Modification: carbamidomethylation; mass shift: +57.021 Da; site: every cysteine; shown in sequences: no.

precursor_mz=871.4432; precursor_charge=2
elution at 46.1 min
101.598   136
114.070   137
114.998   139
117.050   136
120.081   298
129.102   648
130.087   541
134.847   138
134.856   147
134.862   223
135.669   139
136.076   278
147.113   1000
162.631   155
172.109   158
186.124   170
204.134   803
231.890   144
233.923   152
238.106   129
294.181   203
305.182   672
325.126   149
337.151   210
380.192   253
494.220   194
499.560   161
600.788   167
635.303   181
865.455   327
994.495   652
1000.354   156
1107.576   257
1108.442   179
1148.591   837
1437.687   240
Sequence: LIGRYFDEISQDTGK
Conf.: highly likely
Precursor mass error: +2.1 ppm
Cleavages seen: 6 of 14
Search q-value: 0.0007
Protein match: Eukaryotic peptide chain release factor subunit 1 (Etf1, Q8BWY3)
Protein positions: 286-300
Stretches of unproven order: L1-D7, S10-D12
Peak assignments: 120.081: imm. F, 129.102: y1-H2O, 130.087: y1-NH3, 136.076: imm. Y, 147.113: y1, 186.124: y2-H2O, 204.134: y2, 305.182: y3, 635.303: y6, 865.455: b7, 994.495: b8, 1107.576: b9, 1437.687: b12

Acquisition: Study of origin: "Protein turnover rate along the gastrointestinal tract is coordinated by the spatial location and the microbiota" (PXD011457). The sample analysed here came from Mus musculus. Sample details: treatment: germ-free. Cleaved with trypsin. Fragmentation | HCD.